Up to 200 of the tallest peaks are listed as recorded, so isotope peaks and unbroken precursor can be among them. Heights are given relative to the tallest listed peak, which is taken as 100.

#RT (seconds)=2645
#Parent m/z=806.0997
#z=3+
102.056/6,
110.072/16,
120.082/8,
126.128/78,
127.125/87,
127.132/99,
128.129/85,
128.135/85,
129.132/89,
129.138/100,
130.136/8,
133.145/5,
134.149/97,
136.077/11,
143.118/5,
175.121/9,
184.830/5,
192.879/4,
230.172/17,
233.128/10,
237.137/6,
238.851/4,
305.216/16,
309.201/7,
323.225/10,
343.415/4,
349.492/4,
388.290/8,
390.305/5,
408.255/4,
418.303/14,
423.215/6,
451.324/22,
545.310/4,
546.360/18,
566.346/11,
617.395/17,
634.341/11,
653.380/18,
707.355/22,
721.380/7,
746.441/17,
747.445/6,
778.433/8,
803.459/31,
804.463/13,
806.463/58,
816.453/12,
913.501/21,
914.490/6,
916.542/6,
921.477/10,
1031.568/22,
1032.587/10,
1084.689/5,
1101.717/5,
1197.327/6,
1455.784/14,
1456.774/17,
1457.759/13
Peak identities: y1 at 451.324; y2 at 566.346; y3 at 653.380; y4 at 816.453; y5 at 913.501; b1 at 418.303; b2 at 546.360; b3 at 617.395; b4 at 746.441; b5 at 803.459; b6 at 916.542; b7 at 1031.568; a1 at 390.305; Imm-E at 102.056; Imm-Y at 136.077; tag ion at 305.216; reporter ion at 126.128; reporter ion at 127.125; reporter ion at 127.132; reporter ion at 128.129; reporter ion at 128.135; reporter ion at 129.132; reporter ion at 129.138; reporter ion at 130.136; reporter ion at 133.145; reporter ion at 134.149; b4 iso1 at 747.445; b5 iso1 at 804.463
Best match: [TMTpro]-LQAEGIDLTEEPYSDK[TMTpro] [almost certain, 99%]
Mods: a TMTpro tag on the N-terminus and a TMTpro tag on K16; Elemental formula: C94[13C]14H172N20[15N]4O37; Theoretical neutral mass: 2415.2666 Da; Explained intensity: 75%; Bonds covered: 12 of 15; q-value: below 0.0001; Measured neutral mass: 2415.277 Da; Order taken from the database: L8-E11

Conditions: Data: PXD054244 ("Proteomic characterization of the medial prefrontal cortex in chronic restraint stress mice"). Source species: Mus musculus. The sample: material: medial prefrontal cortex. Digestion protease: trypsin. The instrument used was Orbitrap Fusion Lumos.